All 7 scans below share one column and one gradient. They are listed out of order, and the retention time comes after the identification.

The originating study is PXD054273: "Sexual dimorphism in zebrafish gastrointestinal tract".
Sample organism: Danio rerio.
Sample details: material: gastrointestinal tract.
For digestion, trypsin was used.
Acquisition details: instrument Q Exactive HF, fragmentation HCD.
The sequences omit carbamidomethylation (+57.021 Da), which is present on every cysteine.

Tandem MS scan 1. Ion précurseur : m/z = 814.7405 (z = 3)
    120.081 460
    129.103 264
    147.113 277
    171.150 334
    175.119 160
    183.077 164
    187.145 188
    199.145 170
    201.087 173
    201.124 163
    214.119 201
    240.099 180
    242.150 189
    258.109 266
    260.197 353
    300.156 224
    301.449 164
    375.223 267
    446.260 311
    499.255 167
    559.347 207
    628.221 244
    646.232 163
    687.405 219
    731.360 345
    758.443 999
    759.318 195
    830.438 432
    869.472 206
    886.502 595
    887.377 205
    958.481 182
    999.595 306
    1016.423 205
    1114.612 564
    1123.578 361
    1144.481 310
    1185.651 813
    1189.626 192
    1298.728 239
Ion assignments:
y7	758.443
y11	1185.651
y8	886.502
y10	1114.612
y2	260.197
y4	446.260
b10	1144.481
y9	999.595
y1	147.113
y3	375.223
internal-QE	258.109
y1-H2O	129.103
b6-H2O	628.221
y12	1298.728
internal-IAD	300.156
y6	687.405
y5	559.347
y8-NH3	869.472
b9	1016.423
b8	887.377
b7	759.318
internal-LQ	242.150
internal-QE-H2O	240.099
b2	201.087
internal-LQEQ	499.255
b2-H2O	183.077
b6	646.232
Assignment: EAESNDLQEQIADLQAQIADLK
Certainty: confident
Competing matches: n/a
RT (min): 74.1

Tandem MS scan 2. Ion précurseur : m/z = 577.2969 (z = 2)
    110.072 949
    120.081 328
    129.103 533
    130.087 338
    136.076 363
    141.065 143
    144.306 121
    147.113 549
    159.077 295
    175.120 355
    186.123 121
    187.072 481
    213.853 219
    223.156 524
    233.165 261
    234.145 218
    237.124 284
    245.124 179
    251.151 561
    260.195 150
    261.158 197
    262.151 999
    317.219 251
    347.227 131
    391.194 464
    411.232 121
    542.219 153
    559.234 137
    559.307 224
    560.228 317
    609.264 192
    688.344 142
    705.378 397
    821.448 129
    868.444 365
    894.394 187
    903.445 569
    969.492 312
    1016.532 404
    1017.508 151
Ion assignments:
immonium H	110.072
y8	903.445
b2	251.151
y1	147.113
y1-H2O	129.103
a2	223.156
y9	1016.532
y1-NH3	130.087
y3	317.219
b5	609.264
b8	894.394
y2	260.195
Assignment: HLENDVEGLK
Certainty: confident
Competing matches: n/a
RT (min): 16.3

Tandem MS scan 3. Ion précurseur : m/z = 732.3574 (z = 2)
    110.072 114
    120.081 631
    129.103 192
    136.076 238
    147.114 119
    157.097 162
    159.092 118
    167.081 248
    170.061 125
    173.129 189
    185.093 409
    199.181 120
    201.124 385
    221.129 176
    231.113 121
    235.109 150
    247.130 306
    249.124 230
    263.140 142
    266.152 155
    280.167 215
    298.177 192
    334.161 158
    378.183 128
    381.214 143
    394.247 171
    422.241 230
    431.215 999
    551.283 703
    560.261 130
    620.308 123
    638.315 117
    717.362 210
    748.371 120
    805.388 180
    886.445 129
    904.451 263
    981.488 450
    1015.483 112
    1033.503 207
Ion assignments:
y4	431.215
internal-PPAGVE	551.283
immonium F	120.081
y10	981.488
internal-SP	185.093
internal-SL	201.124
y2	247.130
b9	904.451
internal-SP-H2O	167.081
internal-PPAGV	422.241
b2	249.124
internal-PSL-H2O	280.167
b10	1033.503
internal-GV-CO	129.103
internal-PSL	298.177
internal-SL-CO	173.129
b8	805.388
a2	221.129
internal-GV	157.097
y3	334.161
internal-PPA	266.152
internal-FS	235.109
y5	560.261
b9-H2O	886.445
b3-H2O	378.183
b2-H2O	231.113
b7	748.371
b10-H2O	1015.483
Assignment: FTFSPPAGVEPSLD
Certainty: confident
Competing matches: n/a
RT (min): 71.4

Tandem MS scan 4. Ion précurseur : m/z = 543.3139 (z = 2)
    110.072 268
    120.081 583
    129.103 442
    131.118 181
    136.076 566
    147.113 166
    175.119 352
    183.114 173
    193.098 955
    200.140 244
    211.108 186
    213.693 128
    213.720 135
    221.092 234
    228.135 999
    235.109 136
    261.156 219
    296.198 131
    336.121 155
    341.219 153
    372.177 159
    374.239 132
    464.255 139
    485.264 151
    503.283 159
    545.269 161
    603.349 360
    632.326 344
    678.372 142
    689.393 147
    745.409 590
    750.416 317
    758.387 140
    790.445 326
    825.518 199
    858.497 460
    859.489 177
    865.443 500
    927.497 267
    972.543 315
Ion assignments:
b2	228.135
y6	745.409
y7	858.497
y1-H2O	129.103
y5	632.326
y8	972.543
a2	200.140
y2	261.156
b2-NH3	211.108
y1	147.113
y4	503.283
internal-LEE	372.177
b3	341.219
internal-ILEE	485.264
y3	374.239
Assignment: INILEEINK
Certainty: confident
Competing matches: n/a
RT (min): 61.2

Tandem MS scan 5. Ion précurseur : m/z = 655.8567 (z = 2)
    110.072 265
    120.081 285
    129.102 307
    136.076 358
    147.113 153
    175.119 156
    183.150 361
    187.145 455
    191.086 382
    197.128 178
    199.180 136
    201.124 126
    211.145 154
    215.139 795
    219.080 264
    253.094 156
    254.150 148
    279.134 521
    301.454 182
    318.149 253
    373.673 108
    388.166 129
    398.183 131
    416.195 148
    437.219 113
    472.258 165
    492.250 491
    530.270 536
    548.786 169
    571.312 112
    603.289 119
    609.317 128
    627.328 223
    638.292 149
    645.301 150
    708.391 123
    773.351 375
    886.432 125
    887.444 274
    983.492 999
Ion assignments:
y9	983.492
b2	215.139
y5	530.270
y9 2+	492.250
a2	187.145
y7	773.351
internal-LP-CO	183.150
b2-H2O	197.128
y10 2+	548.786
y1	175.119
internal-LP	211.145
y6	645.301
y8	886.432
Assignment: TLLPIQDPSGNR
Certainty: confident
Competing matches: n/a
RT (min): 42.7

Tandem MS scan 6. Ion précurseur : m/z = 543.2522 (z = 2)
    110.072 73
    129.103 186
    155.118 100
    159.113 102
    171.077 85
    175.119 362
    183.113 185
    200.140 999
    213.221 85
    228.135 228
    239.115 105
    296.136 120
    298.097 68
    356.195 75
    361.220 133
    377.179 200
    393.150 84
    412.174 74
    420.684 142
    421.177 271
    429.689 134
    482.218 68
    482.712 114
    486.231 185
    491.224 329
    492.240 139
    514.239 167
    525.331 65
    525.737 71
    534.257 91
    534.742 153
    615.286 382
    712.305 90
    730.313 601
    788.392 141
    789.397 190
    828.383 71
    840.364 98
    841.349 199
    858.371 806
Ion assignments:
a2	200.140
y7	858.371
y6	730.313
y5	615.286
y1	175.119
y7-NH3 2+	421.177
b2	228.135
y3	377.179
y7-NH3	841.349
y8 2+	486.231
y4	514.239
p-NH3 2+	534.742
y7-H2O 2+	420.684
y7 2+	429.689
internal-TH	239.115
y7-H2O	840.364
y6-H2O	712.305
b3	356.195
immonium H	110.072
Assignment: NLQDTHSDR
Certainty: confident
Competing matches: n/a
RT (min): 6.7

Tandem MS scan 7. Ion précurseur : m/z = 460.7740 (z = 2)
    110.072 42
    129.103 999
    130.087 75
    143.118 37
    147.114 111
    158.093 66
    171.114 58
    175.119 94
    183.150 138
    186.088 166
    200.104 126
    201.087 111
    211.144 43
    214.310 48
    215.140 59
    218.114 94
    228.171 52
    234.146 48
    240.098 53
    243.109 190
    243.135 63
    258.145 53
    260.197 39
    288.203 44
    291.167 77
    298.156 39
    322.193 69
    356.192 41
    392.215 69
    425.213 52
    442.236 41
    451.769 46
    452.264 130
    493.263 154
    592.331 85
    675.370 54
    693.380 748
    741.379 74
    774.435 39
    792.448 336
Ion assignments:
y1-H2O	129.103
y7	693.380
y8	792.448
y5	493.263
p-NH3 2+	452.264
y1	147.114
y6	592.331
y3	291.167
y1-NH3	130.087
y4	392.215
y7-H2O	675.370
b2	228.171
y2	234.146
p-H2O 2+	451.769
b2-NH3	211.144
b8	774.435
Assignment: KVTVTTGSK
Certainty: confident
Competing matches: n/a
RT (min): 6.0